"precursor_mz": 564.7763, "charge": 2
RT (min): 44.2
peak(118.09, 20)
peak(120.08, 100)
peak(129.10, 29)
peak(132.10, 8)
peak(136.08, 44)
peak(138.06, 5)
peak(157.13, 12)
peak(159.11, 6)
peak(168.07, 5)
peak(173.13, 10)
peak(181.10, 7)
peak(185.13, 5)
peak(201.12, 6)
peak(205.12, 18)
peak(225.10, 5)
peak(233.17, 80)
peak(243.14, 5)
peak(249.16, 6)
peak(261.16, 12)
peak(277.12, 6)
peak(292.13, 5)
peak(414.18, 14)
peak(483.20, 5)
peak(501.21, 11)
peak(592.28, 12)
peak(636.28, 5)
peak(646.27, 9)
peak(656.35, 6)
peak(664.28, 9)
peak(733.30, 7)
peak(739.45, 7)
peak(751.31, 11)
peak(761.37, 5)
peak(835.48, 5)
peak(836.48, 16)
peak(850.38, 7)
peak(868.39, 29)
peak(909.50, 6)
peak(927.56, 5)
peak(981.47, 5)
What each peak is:
y1: 118.09
y2: 205.12
y5: 592.28
y7: 868.39
y8: 981.47
b2: 261.16
b6: 761.37
y7-H2O: 850.38
a2: 233.17
internal HS: 225.10
internal FE: 277.12
internal FEH: 414.18
internal FEHS: 501.21
immonium F: 120.08
immonium Y: 136.08
Candidate sequences:
- FIFEHSYSV 99%
Molecular formula: C55H73N11O15 | Matched intensity: 65% | Protein match: THAP domain-containing protein 6 (THAP6, Q8TBB0) | Species: Homo sapiens | Neutral mass: 1127.538 Da

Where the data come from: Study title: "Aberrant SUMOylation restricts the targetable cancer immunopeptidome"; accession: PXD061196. This one is from Homo sapiens. The study asks how aberrant SUMOylation shapes the HLA class-I immunopeptidome of lymphoma and other cancer cells. A panel of lymphoma cell lines was profiled by HLA-I ligandomics, and selected lines were treated with the SUMOylation inhibitor subasumstat (TAK-981), IFN-gamma or both. This deposit holds a single HLA class-I ligand run from one untreated panel cell line. Enzyme: none (no digestion step). For these measurements the instrument was Q Exactive and fragmentation was done by HCD.